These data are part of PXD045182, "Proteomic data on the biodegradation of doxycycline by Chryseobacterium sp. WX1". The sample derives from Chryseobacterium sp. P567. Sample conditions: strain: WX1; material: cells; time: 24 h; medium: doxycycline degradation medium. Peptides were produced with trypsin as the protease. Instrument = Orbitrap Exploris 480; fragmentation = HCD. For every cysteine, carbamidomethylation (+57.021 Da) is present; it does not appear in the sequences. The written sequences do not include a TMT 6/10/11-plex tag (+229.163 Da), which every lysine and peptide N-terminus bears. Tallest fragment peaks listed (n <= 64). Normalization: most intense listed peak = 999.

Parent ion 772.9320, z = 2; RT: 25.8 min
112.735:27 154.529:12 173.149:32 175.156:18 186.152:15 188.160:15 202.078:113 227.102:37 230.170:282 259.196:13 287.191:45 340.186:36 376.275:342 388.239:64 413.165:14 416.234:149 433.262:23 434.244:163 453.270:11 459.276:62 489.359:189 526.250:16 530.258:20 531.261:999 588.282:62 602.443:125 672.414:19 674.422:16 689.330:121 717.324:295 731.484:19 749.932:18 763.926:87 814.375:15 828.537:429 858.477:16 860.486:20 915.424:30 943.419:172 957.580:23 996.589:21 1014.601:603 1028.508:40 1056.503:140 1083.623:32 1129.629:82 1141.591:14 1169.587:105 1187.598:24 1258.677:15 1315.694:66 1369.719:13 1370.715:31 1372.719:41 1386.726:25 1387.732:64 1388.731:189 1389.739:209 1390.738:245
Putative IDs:
1. GEN(deam)GEPELIK | 99%
Mods: deamidation on N3
Chemical formula: C62[13C]8H115N13[15N]2O23
Calculated mass: 1543.8499 Da
Precursor mass error: -0.3 ppm
Share of listed intensity explained: 75%
Bond coverage: 9 of 9
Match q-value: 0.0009
Fragment matches:
112.735 27 n/a
154.529 12 n/a
173.149 32 n/a
175.156 18 n/a
186.152 15 n/a
188.160 15 n/a
202.078 113 n/a
227.102 37 internal EP
230.170 282 tag ion
259.196 13 a1
287.191 45 b1
340.186 36 internal PEL
376.275 342 y1
388.239 64 a2
413.165 14 internal GEPE
416.234 149 b2
433.262 23 n/a
434.244 163 n/a
453.270 11 internal PELI
459.276 62 n/a
489.359 189 y2
526.250 16 n/a
530.258 20 n/a
531.261 999 b3
588.282 62 b4
602.443 125 y3
672.414 19 n/a
674.422 16 n/a
689.330 121 a5
717.324 295 b5
731.484 19 y4
749.932 18 n/a
763.926 87 precursor-H2O++
814.375 15 b6
828.537 429 y5
858.477 16 n/a
860.486 20 n/a
915.424 30 a7
943.419 172 b7
957.580 23 y6
996.589 21 y7-H2O
1014.601 603 y7
1028.508 40 a8
1056.503 140 b8
1083.623 32 n/a
1129.629 82 y8
1141.591 14 a9
1169.587 105 b9
1187.598 24 n/a
1258.677 15 y9
1315.694 66 n/a
1369.719 13 n/a
1370.715 31 n/a
1372.719 41 n/a
1386.726 25 n/a
1387.732 64 n/a
1388.731 189 n/a
1389.739 209 n/a
1390.738 245 n/a